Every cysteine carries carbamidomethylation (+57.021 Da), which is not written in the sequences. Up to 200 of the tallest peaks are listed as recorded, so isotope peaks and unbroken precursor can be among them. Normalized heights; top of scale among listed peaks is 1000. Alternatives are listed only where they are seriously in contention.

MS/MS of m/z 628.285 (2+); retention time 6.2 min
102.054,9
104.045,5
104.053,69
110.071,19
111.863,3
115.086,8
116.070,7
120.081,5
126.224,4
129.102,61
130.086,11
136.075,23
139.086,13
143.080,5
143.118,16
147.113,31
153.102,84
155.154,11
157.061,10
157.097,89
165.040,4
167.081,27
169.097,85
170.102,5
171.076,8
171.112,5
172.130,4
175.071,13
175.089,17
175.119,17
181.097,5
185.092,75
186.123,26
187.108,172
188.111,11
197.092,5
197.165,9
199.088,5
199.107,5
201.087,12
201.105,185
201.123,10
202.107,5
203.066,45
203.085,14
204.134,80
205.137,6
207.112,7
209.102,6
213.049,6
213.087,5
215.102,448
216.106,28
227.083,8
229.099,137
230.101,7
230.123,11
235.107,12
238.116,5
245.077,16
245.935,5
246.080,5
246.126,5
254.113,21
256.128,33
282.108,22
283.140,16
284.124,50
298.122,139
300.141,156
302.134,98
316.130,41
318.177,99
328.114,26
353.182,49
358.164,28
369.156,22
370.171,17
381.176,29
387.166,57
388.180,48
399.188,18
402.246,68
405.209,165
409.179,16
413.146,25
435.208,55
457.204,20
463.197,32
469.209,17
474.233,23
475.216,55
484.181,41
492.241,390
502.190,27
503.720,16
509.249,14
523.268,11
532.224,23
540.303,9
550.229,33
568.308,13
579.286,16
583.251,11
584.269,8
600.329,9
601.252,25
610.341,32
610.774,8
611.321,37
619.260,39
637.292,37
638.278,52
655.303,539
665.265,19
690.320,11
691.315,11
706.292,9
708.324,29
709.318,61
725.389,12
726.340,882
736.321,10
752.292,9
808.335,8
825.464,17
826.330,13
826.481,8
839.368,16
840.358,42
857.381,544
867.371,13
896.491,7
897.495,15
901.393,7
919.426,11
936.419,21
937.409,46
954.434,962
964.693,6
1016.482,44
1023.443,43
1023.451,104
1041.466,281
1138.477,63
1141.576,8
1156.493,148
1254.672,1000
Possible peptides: {"VDSPMAYSSNGK": 0.99}
Calculated mass: 1254.5551 Da
Share of listed intensity explained: 72%
Bonds covered: 11 of 11
Order not fixed by the main ion series: none
Ions assigned: 954.434 y9+ | 726.340 y7+ | 857.381 y8+ | 655.303 y6+ | 215.102 b2+ | 492.241 y5+ | 1041.466 y10+ | 201.105 internal PM-CO | 187.108 a2+ | 405.209 y4+ | 1156.493 y11+ | 298.122 internal SPM-H2O | 229.099 internal PM | 1023.451 y10-H2O+ | 318.177 y3+ | 302.134 b3+ | 157.097 internal SP-CO | 204.134 y2+ | 185.092 internal SP | 104.053 imm(M) | 1138.477 y11-H2O+ | 709.318 y7-NH3+ | 129.102 y1-H2O+ | 387.166 internal SPMA | 475.216 y5-NH3+ | 638.278 y6-NH3+ | 284.124 b3-H2O+ | 388.180 y4-NH3+ | 937.409 y9-NH3+ | 203.066 internal DS | 840.358 y8-NH3+ | 316.130 internal SPM | 637.292 y6-H2O+ | 550.229 internal PMAYS | 463.197 internal PMAY | 147.113 y1+ | 381.176 b4-H2O+ | 708.324 y7-H2O+ | 216.106 b2+ 13C | 167.081 internal SP-H2O | 186.123 y2-H2O+ | 474.233 y5-H2O+ | 136.075 imm(Y) | 936.419 y9-H2O+ | 399.188 b4+ | 469.209 y9-NH3++ | 175.089 internal MA-CO | 839.368 y8-H2O+ | 203.085 internal MA | 175.071 internal SS | 235.107 internal AY | 583.251 b6-H2O+ | 130.086 y1-NH3+ | 188.111 a2+ 13C | 157.061 internal SS-H2O | 207.112 internal AY-CO | 230.101 internal PM 13C | 205.137 y2+ 13C | 202.107 internal PM-CO 13C | 197.092 b2-H2O+

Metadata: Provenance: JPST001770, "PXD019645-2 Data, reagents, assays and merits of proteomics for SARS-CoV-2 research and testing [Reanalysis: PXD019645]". Protease for the digest: trypsin. Acquisition instrument: Orbitrap Fusion Lumos.